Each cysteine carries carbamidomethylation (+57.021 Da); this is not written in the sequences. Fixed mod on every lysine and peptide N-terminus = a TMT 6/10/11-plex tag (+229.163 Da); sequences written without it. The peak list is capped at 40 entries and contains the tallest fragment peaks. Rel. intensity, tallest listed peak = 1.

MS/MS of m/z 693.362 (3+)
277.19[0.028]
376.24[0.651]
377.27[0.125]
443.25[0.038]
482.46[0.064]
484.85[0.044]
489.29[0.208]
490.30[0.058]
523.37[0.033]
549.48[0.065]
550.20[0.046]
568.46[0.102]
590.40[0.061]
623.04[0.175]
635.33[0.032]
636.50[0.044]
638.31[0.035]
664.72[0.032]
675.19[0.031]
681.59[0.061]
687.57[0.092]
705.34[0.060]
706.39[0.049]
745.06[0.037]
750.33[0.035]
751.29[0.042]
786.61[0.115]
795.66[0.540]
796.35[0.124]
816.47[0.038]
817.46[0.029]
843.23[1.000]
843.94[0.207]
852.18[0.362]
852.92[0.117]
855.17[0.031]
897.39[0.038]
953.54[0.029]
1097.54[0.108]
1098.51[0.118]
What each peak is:
- b12-H2O++, 843.23
- y1+, 376.24
- b11++, 795.66
- b12++, 852.18
- y2+, 489.29
- b8++, 623.04
- y1+ M+1, 377.27
- b11-H2O++, 786.61
- b7+, 1097.54
- b7++, 549.48
- y3+, 590.40
- y4+, 705.34
- y2+ M+1, 490.30
- b6++, 484.85
- y5-H2O+, 816.47
- b5+, 897.39
- b4+, 750.33
- b3+, 635.33
Best candidate: EYLDFAEFEDTLK, confident, 99%
Modified residues: only the fixed ones
Share of listed intensity explained: 73%
Bonds covered: 10 of 12
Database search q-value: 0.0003
Protein: LisH domain-containing protein ARMC9 (ARMC9, Q7Z3E5)
Position in protein: 17-29
Precursor neutral mass: 2077.064 Da

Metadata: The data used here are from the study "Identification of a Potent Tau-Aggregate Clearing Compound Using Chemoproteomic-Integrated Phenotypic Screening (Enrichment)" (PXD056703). The sample originates from Homo sapiens. The sample: strain: SH-SY5Y; material: cell lysate; extract: streptavidin enrichment of probe-labelled proteins. The proteins had been digested by trypsin. Spectra from Orbitrap Fusion Lumos, fragmentation method CID. Expect fragment mass errors of up to 0.5 m/z.